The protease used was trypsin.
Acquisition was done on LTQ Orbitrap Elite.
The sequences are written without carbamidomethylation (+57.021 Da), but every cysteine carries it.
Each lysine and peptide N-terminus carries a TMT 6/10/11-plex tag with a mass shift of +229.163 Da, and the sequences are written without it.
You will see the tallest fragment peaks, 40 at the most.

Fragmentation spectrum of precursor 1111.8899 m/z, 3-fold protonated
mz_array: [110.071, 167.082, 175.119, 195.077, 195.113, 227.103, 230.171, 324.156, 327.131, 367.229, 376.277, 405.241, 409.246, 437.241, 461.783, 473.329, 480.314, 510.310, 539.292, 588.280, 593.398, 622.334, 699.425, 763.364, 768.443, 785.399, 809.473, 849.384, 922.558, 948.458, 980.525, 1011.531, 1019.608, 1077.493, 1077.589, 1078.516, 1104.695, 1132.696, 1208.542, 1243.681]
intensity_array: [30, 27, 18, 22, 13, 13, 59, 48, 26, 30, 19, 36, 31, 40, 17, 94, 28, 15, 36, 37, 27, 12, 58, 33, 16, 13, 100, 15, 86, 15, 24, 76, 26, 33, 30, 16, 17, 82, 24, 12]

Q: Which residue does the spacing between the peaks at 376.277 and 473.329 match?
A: Gap: 97.052 | Match: proline (P) | Residue mass: 97.053

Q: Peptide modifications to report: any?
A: The answer is yes: phosphorylation on S18 and phosphorylation on S22.

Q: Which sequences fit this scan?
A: HLLTDLPLPPELPGGDPS(+79.97)PPDS(+79.97)PEPK, 0.99

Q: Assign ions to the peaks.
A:
mz,ion
809.473,b5
473.329,y2
922.558,b6
1132.696,b8
230.171,cleaved tag
699.425,y4
324.156,int PPE
437.241,int LPPE
588.280,y8++
539.292,y8-H3PO4++
405.241,b5++
110.071,immonium H
1077.589,y8-H3PO4
367.229,b1
480.314,b2
593.398,b3
327.131,int PGGD
1019.608,b7
980.525,y7-H3PO4
376.277,y1
1104.695,a8
461.783,b6++
768.443,y5-H3PO4
510.310,b7++
227.103,int PE
195.113,int PP

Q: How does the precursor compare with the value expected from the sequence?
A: Theoretical m/z = 1111.8869, thus error = +2.7 ppm.

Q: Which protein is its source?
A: Cyclin-dependent kinase 12 (Cdk12, Q3MJK5), residues 660 to 685.